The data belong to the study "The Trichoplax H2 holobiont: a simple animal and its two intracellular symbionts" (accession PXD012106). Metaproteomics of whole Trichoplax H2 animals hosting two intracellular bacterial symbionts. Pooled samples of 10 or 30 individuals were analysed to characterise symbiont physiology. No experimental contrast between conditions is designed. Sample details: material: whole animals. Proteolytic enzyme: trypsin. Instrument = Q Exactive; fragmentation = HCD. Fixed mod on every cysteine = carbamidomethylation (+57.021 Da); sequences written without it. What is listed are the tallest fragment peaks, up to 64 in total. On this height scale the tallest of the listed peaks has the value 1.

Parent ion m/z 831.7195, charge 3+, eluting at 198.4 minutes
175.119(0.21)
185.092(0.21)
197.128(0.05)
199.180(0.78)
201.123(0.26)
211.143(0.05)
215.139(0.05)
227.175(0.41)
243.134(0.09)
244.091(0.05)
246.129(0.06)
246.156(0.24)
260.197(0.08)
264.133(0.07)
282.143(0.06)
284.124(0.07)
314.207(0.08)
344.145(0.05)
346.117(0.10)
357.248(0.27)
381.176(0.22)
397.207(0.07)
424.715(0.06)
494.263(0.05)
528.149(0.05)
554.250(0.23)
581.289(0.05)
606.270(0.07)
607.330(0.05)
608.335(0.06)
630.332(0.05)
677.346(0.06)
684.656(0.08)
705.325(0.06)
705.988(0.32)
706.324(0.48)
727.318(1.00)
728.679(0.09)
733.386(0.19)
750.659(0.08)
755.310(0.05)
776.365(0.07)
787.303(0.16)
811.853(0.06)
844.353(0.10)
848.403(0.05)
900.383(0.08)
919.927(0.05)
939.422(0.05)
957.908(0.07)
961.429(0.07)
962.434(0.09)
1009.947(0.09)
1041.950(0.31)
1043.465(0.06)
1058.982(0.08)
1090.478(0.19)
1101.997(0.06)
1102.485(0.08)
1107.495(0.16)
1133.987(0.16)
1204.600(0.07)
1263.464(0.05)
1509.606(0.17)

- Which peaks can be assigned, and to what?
  175.119: y1
199.180: a2
227.175: b2
246.156: y2
264.133: internal SPP-H2O
282.143: internal SPP
284.124: internal PAD
314.207: b3
381.176: internal PPAD
397.207: internal PADI
424.715: y7^2+
494.263: internal PPADI
554.250: y10^2+
727.318: y20^3+
733.386: y6
755.310: y14-CH4SO^2+
787.303: y14^2+
848.403: y7
900.383: y16^2+
957.908: y17^2+
1009.947: y19-CH4SO^2+
1041.950: y19^2+
1090.478: y20^2+
1101.997: y21-CH4SO^2+
1107.495: y10
1133.987: y21^2+
1509.606: y14-CH4SO

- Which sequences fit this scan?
  1) ILSPPADILGM[+15.9949]M[+15.9949]DSGDDTEKEAR: 99%